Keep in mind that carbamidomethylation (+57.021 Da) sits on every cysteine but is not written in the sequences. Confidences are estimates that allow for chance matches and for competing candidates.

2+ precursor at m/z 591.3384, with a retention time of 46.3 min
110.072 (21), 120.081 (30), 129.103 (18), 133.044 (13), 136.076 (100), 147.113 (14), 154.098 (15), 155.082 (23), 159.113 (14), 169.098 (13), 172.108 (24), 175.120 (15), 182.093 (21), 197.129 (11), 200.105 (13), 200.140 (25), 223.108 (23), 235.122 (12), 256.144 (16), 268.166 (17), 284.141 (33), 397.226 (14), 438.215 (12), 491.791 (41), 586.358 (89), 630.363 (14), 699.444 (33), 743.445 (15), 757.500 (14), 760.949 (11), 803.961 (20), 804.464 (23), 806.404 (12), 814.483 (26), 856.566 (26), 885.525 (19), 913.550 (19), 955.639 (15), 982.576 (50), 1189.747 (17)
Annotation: 147.113 y1 +K; 630.363 y5; 743.445 y6 +I; 814.483 y7 +A; 885.525 y8 +A; 982.576 y9 +P; 491.791 y9 2+; 200.105 b2 +AQ; 129.103 y1-H2O; 182.093 b2-H2O; 172.108 a2; 133.044 immonium C(cam)
Plausible peptides:
* AQPAAILPCLK 99%
Modified residues: only the fixed ones
Molecular formula: C53H92N14O14S
Error: -1.3 ppm
Cleavages seen: 6 of 10
Source protein: Ubiquitin carboxyl-terminal hydrolase 35 (USP35, Q9P2H5)
Location: 205-215
Measured neutral mass: 1180.662 Da
Residues whose order the peaks leave open: A1-Q2, L7-L10

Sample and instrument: Derived from Homo sapiens. The study asks whether phenylalanine impairs insulin signalling by modifying the insulin receptor. FLAG-tagged insulin receptor was expressed in HepG2 cells grown without or with methyl-phenylalanine, immunoprecipitated and analysed by LC-MS/MS to detect phenylalanylation of lysine 1057/1079 of the receptor beta chain. The sample: strain: HepG2; material: cells; genotype: ectopic expression of FLAG-tagged insulin receptor; extract: anti-FLAG immunoprecipitation of insulin receptor, on-bead trypsin digest. The proteins were cleaved with trypsin. The mass spectrometer used was Orbitrap Fusion Lumos, with HCD as the fragmentation method.